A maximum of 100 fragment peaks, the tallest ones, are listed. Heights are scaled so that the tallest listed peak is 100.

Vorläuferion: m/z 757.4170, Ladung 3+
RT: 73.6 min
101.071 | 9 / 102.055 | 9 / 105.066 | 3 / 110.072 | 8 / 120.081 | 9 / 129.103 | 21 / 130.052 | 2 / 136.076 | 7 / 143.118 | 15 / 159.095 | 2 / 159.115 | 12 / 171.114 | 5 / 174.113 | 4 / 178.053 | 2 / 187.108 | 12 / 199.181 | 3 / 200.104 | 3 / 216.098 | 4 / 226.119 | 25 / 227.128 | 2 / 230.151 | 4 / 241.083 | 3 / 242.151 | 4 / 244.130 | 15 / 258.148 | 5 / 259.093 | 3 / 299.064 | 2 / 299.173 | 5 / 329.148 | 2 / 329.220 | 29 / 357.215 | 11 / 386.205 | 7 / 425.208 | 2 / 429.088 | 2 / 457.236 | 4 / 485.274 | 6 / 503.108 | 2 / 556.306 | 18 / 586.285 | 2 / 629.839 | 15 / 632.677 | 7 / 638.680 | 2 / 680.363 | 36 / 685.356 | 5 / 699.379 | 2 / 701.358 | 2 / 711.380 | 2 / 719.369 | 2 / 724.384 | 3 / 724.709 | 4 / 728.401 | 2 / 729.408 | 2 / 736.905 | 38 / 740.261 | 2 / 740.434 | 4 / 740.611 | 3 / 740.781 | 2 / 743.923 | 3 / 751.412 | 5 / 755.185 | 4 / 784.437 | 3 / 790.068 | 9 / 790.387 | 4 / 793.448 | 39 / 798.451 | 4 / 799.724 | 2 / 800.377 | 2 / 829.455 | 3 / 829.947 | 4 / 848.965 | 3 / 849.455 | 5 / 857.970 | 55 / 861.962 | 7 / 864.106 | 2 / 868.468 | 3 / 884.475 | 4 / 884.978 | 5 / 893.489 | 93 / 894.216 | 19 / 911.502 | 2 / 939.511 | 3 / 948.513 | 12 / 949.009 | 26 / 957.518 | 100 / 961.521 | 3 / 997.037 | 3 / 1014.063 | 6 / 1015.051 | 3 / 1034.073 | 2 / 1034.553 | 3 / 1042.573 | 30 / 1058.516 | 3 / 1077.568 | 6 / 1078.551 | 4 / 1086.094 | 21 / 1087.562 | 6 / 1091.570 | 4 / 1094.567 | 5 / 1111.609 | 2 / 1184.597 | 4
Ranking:
#1 VSGIQAELLTFPNSSPGLRRQ (99%)
Calculated mass: 2269.2179 Da
Precursor mass error: +5.0 ppm
Explained intensity: 76%
Backbone bonds with an ion: 11 of 20
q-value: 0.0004
Protein: Cadherin-1 (CDH1, P12830)
Precursor neutral mass: 2269.229 Da
Stretches of unproven order: P12-Q21
Peak annotations: 101.071 Q immonium, 102.055 E immonium, 120.081 F immonium, 130.052 y1-NH3, 143.118 internal GI-CO, 159.115 a2, 171.114 internal GI, 187.108 b2, 200.104 internal QA, 226.119 b3-H2O, 242.151 internal IQ, 244.130 b3, 258.148 internal SGI, 299.173 internal GIQ, 329.148 internal QAE, 329.220 a4, 357.215 b4, 386.205 internal SGIQ, 485.274 b5, 556.306 b6, 629.839 y11++, 680.363 y12++, 685.356 b7, 736.905 y13++, 751.412 precursor-H2O+++, 784.437 y14-H2O++, 793.448 y14++, 848.965 y15-H2O++, 849.455 y15-NH3++, 857.970 y15++, 884.475 y16-H2O++, 884.978 y16-NH3++, 893.489 y16++, 948.513 y17-H2O++, 949.009 y17-NH3++, 957.518 y17++, 1014.063 y18++, 1042.573 y19++, 1077.568 y20-NH3++, 1086.094 y20++, 1094.567 y10-NH3, 1111.609 y10

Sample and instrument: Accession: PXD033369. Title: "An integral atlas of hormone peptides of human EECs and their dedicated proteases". The sample was sourced from Homo sapiens. Sample conditions: genotype: wild type. Digestion: none; peptides measured without protease treatment. Tandem mass spectra were obtained on Orbitrap Exploris 480.